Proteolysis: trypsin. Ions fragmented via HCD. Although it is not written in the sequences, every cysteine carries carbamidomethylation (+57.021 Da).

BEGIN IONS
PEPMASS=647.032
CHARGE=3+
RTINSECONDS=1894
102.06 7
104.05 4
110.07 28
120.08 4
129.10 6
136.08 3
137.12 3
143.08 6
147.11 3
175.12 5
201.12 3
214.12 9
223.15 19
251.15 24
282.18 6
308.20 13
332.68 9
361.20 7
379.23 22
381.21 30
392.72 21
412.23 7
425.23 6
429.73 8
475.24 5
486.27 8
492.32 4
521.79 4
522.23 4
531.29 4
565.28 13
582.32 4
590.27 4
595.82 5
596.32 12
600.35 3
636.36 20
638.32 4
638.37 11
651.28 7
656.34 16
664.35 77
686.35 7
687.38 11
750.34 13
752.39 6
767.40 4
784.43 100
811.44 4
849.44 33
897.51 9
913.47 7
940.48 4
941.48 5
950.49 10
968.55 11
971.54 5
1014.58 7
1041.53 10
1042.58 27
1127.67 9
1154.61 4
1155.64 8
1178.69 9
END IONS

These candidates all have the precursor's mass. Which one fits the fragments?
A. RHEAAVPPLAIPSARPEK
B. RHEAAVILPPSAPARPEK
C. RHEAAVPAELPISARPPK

The answer is A. Matches among the b and y ions: 18 for A, 6 for B and 7 for C.

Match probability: 0.99
Matched peaks:
102.06 → imm E
110.07 → imm H
129.10 → y1-H2O
143.08 → AA internal
147.11 → y1
282.18 → PLA internal
308.20 → PPL internal
332.68 → b6 2+
379.23 → PPLA internal
381.21 → b7 2+
392.72 → y7 2+
412.23 → PSAR internal
429.73 → b8 2+
486.27 → b9 2+
492.32 → PPLAI internal
521.79 → b10 2+
565.28 → b5
600.35 → y5
636.36 → a6
638.32 → PSARPE internal
638.37 → y12 2+
664.35 → b6
687.38 → y6
767.40 → y7-NH3
784.43 → y7
897.51 → y8
968.55 → y9
971.54 → b9
1014.58 → a10
1042.58 → b10
1178.69 → y11